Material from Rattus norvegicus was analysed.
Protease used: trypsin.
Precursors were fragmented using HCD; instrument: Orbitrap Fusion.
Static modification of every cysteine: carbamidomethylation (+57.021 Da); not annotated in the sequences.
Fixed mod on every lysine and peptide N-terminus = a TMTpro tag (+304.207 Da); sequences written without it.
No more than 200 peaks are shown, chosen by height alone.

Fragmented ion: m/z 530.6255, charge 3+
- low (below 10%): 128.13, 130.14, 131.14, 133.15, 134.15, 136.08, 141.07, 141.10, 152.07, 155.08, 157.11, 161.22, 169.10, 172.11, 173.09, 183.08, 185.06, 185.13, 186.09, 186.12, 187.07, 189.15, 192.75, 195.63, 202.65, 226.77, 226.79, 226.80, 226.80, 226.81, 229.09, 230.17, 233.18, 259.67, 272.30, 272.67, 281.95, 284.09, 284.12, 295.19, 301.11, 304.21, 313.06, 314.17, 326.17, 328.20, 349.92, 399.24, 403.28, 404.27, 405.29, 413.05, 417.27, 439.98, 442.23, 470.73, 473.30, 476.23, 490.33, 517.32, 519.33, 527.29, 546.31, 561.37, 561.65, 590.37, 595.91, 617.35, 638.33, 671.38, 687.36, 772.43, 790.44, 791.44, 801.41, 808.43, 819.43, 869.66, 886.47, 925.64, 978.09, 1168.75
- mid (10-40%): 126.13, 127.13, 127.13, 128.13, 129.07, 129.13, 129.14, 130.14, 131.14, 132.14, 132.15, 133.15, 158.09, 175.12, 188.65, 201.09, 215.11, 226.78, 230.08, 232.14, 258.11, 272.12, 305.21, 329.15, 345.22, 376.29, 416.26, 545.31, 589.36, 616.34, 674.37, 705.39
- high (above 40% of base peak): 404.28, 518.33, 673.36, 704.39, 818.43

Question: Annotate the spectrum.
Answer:
ion	m/z
reporter ion	126.13
reporter ion	127.13
reporter ion	127.13
reporter ion	128.13
reporter ion	128.13
internal GA	129.07
reporter ion	129.13
reporter ion	129.14
reporter ion	130.14
reporter ion	130.14
reporter ion	131.14
reporter ion	131.14
reporter ion	132.14
reporter ion	132.15
reporter ion	133.15
reporter ion	133.15
reporter ion	134.15
y1-H2O	157.11
y1-NH3	158.09
internal AE-CO	173.09
y1	175.12
internal AE-H2O	183.08
internal AL	185.13
internal NA	186.09
internal AD	187.07
internal AE	201.09
y2-NH3	215.11
internal DN	230.08
y2	232.14
internal GAE	258.11
internal AEA	272.12
internal NAD	301.11
whole tag	305.21
internal EAL	314.17
y3-NH3	328.20
internal DNV	329.15
y3	345.22
a1	376.29
y4-NH3	399.24
b1	404.28
b1 M+1	405.29
y4	416.26
y4 M+1	417.27
a2	490.33
b2	518.33
b2 M+1	519.33
y5-H2O	527.29
y5	545.31
y5 M+1	546.31
a3	561.37
b3	589.36
b3 M+1	590.37
y6	616.34
y6 M+1	617.35
y7	673.36
y7 M+1	674.37
b4-NH3	687.36
b4	704.39
b4 M+1	705.39
y8	772.43
a5	790.44
a5 M+1	791.44
b5-NH3	801.41
b5	818.43
b5 M+1	819.43
y9	886.47

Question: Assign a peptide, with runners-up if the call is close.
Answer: VNADNVGAEALGR
Estimated confidence: near certain

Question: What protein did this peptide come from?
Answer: Hemoglobin subunit beta-2 (P11517), residues 19 to 31.

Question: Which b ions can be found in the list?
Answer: b1, b2, b3, b4 and b5.